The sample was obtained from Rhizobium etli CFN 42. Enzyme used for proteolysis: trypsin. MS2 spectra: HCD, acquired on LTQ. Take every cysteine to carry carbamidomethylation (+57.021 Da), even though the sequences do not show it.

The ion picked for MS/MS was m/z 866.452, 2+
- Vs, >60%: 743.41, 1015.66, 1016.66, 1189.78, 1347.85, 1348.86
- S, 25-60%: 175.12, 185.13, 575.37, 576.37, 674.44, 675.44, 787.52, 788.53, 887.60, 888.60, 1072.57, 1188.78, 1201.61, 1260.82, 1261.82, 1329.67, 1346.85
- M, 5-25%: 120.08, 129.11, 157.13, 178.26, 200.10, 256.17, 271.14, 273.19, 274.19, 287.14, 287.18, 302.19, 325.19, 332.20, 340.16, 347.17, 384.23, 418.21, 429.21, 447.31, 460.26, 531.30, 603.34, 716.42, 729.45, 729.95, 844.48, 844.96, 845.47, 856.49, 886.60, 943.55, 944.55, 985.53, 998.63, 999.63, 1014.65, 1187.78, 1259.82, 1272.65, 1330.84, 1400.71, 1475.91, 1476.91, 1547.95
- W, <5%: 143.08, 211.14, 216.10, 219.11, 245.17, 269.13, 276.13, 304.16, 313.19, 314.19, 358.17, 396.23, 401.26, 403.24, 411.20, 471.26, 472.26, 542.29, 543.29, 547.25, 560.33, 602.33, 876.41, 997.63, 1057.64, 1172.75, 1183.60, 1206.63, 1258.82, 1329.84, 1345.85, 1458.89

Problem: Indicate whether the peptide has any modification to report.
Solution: No.

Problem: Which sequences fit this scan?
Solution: IAFAGAESELPASAIER (0.99)

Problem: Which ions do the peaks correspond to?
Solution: immonium F 120.08, a2 157.13, y1 175.12, b2 185.13, int. AGA 200.10, int. FAG 276.13, y2-NH3 287.14, y2 304.16, b3-H2O 314.19, b3 332.20, int. AFAG 347.17, b4 403.24, b5 460.26, y4-NH3 471.26, b6 531.30, y7 743.41, y8 856.49, b9 876.41, y9 985.53, y10 1072.57, y11-H2O 1183.60, y11 1201.61, y12 1272.65, y13 1329.67, y14 1400.71

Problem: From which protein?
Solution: Imidazolonepropionase (hutI, Q2K066), residues 50 to 66.

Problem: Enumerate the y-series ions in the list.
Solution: y1, y2, y7, y8, y9, y10, y11, y12, y13 and y14.

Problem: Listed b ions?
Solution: b2, b3, b4, b5, b6 and b9.

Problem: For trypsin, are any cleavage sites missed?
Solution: Missed sites: 0.